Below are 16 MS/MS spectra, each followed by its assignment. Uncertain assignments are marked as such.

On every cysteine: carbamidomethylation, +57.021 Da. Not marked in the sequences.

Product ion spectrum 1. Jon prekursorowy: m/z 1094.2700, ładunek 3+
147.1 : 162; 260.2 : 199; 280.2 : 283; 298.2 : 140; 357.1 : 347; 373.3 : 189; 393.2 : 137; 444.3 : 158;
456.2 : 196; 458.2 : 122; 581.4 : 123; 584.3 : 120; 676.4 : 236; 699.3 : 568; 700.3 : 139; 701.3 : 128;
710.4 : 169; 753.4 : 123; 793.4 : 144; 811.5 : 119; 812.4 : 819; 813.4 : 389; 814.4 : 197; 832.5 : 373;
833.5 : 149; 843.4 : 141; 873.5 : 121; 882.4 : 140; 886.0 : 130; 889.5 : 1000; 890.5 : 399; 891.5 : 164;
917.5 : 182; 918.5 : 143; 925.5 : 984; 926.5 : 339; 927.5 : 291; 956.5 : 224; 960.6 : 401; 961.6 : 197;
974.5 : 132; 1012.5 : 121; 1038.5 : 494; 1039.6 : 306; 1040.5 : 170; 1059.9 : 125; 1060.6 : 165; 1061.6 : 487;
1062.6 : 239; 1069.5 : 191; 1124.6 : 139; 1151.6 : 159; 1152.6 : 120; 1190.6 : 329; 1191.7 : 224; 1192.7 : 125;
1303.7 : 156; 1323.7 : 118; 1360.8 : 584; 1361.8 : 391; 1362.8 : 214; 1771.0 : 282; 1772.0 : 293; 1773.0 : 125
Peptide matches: unidentified

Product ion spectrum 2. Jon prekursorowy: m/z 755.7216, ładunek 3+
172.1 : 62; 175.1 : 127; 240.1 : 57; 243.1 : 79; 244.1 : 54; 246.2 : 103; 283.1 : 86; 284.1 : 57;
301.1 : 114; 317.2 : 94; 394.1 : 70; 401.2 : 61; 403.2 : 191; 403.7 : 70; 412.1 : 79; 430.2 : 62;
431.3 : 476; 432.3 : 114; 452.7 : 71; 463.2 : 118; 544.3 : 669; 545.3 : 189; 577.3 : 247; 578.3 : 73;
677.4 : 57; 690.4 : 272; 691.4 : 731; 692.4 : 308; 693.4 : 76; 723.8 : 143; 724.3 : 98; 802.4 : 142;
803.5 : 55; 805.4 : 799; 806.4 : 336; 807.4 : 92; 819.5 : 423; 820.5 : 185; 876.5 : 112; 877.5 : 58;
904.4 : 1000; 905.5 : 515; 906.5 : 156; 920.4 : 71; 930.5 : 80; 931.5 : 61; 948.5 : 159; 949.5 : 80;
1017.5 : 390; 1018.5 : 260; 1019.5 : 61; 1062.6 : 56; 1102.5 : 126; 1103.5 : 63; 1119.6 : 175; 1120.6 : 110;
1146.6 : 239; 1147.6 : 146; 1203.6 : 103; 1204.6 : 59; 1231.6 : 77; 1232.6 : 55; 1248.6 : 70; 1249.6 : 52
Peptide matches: no reliable match

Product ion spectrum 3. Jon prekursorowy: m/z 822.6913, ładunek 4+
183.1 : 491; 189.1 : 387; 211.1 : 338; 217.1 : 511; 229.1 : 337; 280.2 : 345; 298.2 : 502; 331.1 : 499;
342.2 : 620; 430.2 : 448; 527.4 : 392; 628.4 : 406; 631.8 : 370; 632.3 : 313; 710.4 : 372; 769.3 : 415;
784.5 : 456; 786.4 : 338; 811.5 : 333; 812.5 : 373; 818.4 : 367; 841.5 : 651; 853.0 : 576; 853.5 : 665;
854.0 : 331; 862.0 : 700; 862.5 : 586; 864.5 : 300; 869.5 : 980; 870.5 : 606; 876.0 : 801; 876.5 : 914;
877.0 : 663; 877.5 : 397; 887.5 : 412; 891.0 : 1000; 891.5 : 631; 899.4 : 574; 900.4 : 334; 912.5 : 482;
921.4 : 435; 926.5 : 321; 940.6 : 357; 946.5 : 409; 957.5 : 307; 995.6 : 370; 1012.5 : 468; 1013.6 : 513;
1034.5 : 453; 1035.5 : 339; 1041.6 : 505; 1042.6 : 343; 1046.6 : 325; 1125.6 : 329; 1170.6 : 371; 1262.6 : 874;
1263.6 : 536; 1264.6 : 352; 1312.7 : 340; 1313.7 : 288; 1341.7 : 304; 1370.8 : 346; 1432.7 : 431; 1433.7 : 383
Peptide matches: no reliable match

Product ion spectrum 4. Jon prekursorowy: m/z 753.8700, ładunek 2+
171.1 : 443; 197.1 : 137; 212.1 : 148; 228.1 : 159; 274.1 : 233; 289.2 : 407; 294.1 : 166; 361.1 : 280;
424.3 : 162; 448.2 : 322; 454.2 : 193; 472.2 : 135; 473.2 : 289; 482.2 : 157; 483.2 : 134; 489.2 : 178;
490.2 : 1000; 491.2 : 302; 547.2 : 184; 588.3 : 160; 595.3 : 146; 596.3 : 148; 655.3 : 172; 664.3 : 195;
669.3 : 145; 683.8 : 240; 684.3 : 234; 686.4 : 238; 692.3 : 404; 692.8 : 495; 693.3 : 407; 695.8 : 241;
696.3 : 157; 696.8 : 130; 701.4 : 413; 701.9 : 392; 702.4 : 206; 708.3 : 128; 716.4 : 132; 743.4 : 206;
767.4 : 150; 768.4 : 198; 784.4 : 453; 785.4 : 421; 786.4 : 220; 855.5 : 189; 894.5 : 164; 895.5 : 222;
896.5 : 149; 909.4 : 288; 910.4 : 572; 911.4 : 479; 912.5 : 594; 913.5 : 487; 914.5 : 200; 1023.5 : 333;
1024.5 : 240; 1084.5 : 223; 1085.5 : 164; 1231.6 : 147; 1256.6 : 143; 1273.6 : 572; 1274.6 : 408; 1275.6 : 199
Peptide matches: no confident match

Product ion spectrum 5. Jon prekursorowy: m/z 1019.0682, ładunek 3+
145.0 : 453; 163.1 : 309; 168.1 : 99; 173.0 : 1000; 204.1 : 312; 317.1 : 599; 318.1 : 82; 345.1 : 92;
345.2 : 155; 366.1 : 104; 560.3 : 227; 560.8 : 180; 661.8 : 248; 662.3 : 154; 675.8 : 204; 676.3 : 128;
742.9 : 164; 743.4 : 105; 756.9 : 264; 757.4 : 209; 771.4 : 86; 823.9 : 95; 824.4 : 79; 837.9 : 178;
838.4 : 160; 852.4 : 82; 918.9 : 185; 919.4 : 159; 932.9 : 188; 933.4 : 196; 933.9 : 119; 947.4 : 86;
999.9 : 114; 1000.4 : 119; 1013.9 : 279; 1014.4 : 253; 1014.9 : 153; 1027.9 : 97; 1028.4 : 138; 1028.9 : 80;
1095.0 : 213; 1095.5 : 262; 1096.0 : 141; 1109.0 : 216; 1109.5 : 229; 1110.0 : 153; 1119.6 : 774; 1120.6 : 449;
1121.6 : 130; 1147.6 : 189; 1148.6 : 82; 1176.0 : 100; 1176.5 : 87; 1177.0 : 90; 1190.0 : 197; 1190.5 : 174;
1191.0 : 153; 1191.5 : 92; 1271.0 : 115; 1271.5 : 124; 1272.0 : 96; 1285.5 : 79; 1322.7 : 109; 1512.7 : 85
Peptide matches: no reliable match

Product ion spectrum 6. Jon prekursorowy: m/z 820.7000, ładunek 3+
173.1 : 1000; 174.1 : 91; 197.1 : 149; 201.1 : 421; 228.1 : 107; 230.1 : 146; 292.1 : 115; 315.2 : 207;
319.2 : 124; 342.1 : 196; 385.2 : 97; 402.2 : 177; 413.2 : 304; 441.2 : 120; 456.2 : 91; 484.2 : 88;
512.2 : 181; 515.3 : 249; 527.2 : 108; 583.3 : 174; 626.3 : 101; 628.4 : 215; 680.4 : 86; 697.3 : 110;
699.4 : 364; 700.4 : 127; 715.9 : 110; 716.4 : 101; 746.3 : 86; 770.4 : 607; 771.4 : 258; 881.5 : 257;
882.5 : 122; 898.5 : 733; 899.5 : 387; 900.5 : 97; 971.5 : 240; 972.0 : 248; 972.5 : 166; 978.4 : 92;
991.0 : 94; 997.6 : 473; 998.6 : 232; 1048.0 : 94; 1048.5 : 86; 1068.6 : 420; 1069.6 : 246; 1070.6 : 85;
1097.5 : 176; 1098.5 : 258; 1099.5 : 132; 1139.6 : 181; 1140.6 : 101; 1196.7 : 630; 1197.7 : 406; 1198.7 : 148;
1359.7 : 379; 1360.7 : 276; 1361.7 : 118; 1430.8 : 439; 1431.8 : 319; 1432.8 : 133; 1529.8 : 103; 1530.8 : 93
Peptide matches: none found

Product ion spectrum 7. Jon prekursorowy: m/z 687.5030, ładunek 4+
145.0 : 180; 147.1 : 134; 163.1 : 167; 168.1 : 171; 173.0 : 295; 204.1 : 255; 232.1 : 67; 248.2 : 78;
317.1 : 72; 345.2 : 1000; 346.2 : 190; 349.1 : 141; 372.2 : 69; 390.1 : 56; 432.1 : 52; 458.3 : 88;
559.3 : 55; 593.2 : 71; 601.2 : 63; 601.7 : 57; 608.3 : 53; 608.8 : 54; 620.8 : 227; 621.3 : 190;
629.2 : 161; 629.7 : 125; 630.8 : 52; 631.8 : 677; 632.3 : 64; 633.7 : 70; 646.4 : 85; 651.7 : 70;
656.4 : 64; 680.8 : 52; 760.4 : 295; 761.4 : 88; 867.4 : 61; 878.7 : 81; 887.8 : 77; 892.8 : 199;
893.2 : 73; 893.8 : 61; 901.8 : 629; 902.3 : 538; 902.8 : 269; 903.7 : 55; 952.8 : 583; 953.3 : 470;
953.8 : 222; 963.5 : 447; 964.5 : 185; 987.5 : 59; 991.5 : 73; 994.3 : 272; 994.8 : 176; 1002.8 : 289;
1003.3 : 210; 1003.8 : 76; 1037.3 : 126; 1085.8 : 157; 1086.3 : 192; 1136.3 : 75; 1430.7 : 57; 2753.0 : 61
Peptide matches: unknown

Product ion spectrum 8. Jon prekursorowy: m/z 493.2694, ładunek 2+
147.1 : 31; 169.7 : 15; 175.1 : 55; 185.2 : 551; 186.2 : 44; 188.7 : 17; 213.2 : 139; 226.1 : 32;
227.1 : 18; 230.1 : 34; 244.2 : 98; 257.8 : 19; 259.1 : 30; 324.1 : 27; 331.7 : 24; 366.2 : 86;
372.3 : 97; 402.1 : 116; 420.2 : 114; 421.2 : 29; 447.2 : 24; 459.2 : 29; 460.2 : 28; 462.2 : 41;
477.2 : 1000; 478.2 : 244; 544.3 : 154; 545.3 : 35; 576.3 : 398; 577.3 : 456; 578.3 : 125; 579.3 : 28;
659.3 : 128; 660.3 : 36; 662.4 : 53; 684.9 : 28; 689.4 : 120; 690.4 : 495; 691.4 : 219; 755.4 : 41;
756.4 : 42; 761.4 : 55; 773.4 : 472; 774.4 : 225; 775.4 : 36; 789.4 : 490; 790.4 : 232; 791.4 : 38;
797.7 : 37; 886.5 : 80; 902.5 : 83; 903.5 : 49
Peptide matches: no reliable match

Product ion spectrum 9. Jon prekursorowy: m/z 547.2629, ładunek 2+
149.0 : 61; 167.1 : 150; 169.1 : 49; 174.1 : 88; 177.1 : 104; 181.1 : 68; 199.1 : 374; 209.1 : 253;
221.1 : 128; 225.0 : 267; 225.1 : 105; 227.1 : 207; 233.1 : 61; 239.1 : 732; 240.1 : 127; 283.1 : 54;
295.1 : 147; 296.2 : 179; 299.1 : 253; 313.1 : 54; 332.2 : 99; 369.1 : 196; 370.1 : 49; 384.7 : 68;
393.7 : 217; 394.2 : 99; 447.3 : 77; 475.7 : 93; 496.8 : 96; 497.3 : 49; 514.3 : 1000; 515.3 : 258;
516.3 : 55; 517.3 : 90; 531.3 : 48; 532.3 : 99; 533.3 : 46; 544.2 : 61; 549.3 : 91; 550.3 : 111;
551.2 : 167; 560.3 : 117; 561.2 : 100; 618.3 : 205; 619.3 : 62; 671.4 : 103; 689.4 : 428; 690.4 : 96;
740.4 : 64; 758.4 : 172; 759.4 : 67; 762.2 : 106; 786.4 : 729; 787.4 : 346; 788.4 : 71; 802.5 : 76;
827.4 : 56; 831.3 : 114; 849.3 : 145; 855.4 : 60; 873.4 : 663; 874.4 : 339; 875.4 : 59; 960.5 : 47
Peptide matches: unknown

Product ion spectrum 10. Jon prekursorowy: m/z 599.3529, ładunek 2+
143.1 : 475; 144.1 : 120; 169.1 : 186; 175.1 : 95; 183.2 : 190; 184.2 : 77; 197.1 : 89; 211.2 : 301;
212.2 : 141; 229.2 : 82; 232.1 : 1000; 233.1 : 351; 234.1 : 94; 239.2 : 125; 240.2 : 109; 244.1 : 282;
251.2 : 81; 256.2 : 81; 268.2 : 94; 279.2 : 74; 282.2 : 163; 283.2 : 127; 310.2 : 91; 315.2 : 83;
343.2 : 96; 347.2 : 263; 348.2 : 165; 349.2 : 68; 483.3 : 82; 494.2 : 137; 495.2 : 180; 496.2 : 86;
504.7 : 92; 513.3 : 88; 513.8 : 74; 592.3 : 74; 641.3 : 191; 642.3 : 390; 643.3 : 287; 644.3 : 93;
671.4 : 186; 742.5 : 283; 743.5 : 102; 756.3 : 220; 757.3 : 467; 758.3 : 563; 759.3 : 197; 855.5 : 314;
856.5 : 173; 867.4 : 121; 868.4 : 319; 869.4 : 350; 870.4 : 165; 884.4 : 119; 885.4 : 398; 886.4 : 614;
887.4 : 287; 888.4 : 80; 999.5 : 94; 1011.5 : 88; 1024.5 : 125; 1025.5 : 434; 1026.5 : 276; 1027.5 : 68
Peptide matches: not identified

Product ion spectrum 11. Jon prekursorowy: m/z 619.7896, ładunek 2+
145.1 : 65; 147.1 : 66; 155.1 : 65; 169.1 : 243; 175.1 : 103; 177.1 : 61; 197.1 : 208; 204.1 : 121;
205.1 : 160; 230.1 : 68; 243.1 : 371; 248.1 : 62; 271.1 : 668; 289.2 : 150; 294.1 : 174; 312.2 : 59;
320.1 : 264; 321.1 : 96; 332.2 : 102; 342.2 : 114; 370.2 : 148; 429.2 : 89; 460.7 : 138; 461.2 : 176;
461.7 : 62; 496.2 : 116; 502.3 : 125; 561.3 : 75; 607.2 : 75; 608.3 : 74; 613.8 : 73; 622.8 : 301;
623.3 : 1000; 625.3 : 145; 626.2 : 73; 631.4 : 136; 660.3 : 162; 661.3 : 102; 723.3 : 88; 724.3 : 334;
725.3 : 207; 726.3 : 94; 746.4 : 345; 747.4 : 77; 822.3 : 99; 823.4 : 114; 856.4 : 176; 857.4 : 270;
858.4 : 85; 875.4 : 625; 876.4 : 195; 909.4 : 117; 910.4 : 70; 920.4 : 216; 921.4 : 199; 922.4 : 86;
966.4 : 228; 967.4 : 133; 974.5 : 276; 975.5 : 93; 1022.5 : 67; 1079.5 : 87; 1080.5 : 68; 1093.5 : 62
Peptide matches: no reliable match

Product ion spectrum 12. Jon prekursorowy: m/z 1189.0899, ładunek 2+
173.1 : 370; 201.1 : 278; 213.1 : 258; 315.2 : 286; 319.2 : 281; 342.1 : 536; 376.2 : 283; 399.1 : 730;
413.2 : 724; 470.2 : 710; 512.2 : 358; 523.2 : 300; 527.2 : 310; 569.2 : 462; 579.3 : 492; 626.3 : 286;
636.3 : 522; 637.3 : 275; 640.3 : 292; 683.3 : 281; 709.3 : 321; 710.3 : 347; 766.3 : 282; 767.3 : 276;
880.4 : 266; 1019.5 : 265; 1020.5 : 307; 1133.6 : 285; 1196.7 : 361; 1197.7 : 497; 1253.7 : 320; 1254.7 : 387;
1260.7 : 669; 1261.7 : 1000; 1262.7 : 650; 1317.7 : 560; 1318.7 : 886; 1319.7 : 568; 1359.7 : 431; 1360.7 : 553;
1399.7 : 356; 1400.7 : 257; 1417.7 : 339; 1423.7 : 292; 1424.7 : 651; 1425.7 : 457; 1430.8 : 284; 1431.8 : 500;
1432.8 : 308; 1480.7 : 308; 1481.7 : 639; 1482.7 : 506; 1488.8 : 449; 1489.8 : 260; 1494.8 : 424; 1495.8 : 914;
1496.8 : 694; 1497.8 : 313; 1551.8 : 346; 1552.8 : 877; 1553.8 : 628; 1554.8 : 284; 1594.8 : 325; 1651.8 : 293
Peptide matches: unknown

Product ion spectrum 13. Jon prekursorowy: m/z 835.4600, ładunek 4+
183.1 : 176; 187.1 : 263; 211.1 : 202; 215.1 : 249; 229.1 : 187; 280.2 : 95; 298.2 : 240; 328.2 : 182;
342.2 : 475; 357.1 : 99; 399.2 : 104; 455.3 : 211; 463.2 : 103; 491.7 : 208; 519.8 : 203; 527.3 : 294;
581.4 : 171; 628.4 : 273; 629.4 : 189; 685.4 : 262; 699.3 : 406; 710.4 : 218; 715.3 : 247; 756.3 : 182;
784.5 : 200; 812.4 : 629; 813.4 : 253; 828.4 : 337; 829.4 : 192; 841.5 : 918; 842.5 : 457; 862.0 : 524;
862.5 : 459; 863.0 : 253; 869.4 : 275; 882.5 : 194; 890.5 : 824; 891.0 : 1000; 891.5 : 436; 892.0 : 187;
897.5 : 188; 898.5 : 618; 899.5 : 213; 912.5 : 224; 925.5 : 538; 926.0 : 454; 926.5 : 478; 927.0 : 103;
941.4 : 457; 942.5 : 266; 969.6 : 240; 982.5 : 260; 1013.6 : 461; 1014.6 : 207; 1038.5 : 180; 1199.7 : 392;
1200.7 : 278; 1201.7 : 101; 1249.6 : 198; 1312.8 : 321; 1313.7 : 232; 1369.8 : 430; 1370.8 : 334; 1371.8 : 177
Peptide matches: no peptide assigned

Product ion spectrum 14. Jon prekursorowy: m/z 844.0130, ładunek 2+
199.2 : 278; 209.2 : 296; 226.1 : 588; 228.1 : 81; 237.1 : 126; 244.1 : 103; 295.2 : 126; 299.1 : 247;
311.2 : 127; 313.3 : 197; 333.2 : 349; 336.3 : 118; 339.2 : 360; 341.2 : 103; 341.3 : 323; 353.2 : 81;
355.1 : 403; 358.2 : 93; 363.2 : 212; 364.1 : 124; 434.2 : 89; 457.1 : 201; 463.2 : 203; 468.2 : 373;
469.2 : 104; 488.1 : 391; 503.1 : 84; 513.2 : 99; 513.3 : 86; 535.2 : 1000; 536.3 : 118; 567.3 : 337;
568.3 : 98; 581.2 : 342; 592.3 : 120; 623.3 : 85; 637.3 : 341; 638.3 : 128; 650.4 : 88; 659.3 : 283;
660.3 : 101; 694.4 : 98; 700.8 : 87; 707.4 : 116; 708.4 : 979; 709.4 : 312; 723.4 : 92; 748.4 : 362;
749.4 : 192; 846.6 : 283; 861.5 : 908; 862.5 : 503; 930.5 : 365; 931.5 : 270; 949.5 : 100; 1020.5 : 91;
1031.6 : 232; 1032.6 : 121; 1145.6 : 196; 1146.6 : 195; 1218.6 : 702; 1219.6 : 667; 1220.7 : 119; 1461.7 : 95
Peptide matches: unassigned

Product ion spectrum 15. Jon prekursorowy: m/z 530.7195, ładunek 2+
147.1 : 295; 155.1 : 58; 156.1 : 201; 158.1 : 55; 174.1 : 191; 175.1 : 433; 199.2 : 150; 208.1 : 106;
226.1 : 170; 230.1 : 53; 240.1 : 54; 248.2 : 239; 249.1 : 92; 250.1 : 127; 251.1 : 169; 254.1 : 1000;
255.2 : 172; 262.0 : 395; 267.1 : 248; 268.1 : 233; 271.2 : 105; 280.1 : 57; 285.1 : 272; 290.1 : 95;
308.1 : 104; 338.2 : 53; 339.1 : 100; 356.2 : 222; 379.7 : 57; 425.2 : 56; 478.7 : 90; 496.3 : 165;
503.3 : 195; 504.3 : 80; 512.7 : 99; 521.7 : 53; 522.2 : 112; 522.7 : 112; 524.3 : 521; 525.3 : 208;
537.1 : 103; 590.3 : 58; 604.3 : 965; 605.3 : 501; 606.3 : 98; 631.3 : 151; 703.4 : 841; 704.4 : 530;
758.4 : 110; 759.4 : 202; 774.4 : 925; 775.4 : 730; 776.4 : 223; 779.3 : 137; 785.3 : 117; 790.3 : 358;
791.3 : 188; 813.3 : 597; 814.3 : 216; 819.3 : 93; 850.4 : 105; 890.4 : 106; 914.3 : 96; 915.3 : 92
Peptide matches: unknown

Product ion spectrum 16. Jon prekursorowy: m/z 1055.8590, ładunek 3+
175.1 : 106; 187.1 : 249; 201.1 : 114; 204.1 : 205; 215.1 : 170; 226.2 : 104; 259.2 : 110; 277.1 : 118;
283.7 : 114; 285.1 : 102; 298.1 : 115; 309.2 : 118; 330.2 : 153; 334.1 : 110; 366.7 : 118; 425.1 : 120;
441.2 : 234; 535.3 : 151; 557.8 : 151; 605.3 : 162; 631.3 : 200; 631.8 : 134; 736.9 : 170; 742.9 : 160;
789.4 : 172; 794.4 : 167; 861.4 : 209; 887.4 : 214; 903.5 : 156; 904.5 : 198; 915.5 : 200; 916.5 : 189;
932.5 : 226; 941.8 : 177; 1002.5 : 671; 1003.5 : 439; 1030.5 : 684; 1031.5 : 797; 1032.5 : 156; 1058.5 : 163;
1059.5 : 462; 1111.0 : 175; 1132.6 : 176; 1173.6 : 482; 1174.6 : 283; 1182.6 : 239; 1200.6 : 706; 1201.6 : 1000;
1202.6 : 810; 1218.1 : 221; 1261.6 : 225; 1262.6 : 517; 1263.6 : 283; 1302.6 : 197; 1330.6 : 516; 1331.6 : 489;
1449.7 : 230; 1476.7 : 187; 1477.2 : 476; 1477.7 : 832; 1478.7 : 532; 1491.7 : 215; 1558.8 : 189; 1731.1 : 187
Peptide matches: none found

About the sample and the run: SDS-PAGE gel sections (150–38 kDa) reduced with TCEP, alkylated with iodoacetamide, trypsin digested; C8 trap and C18AQ nano column, 90 min gradient; Q Exactive HCD data-dependent MS/MS with inclusion list of predicted PTM peptides. Recorded on Q Exactive. Expect fragment mass errors of up to 0.5 m/z.